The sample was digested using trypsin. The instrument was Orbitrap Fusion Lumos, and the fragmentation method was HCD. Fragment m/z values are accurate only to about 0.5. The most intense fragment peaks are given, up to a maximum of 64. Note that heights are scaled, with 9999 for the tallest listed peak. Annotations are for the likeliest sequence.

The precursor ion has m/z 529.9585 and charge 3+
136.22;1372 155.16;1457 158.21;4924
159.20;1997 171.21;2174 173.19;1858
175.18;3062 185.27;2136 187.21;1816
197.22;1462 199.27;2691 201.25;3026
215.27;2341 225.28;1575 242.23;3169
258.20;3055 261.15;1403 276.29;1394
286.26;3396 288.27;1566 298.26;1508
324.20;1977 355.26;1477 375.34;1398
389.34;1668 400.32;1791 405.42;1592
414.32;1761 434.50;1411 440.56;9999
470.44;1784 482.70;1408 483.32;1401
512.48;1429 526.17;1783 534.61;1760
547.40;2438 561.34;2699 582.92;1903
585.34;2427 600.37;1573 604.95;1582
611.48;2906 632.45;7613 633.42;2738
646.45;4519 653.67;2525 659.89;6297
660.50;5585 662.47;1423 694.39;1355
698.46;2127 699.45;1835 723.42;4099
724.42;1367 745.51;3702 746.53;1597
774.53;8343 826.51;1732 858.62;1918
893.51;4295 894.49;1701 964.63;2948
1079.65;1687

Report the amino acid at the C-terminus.
The residue is arginine (R).

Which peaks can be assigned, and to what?
175.18 y1; 400.32 y4; 723.42 y7; 893.51 y9; 964.63 y10; 482.70 y10 2+; 582.92 y12 2+; 611.48 y13 2+; 659.89 y14 2+; 440.56 y14 3+; 171.21 b2; 698.46 b16-H2O 2+; 242.23 a3; 724.42 y7 isotope; 894.49 y9 isotope

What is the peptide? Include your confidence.
LGVPGSLAGIGHEAGPR
Certainty: secure
Lower-ranked matches: n/a

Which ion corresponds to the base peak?
The annotation at m/z 440.56 is y14 3+, which stands for the last 14 residues (PGSLAGIGHEAGPR), charge 3+.

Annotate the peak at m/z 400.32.
m/z 400.32 is y4: the last 4 residues (AGPR), charge 1+.

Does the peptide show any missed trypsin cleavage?
No missed cleavages.

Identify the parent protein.
Isoform 5 of Immunoglobulin-like and fibronectin type III domain-containing protein 1 (IGFN1, Q86VF2-5), residues 2365 to 2381.